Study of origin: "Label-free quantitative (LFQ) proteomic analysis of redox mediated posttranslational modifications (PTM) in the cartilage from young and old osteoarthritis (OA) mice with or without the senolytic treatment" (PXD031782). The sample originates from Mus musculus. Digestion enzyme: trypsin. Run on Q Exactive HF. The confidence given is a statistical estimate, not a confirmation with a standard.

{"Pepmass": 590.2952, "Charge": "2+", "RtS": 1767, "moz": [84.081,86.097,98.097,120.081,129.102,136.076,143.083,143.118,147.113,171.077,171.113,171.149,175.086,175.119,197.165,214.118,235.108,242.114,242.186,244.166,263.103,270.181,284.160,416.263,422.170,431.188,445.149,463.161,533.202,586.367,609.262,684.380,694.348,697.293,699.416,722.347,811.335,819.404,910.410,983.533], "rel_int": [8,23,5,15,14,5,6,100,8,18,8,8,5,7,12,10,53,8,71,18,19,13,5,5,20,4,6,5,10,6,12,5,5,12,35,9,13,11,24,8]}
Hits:
- (+57.02)-LVVNFQC(+57.02)DK (prob. 85%)
Error: +0.4 ppm
Share of listed intensity explained: 55%
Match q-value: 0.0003
Source protein: Protein-glutamine gamma-glutamyltransferase 2 (Tgm2, P21981)
Position in protein: 663-671
Organism: Mus musculus
Neutral mass: 1178.576 Da
Stretches of unproven order: F5-Q6, C7-D8
Fragment assignments:
ion	m/z
y1	147.113
y3	422.170
y5	697.293
y6	811.335
y7	910.410
b1	171.113
b2	270.181
y1-18	129.102
y4-17	533.202
a1	143.118
a2	242.186
internal VN	214.118
imm. K-17	84.081
imm. L/I	86.097
imm. F	120.081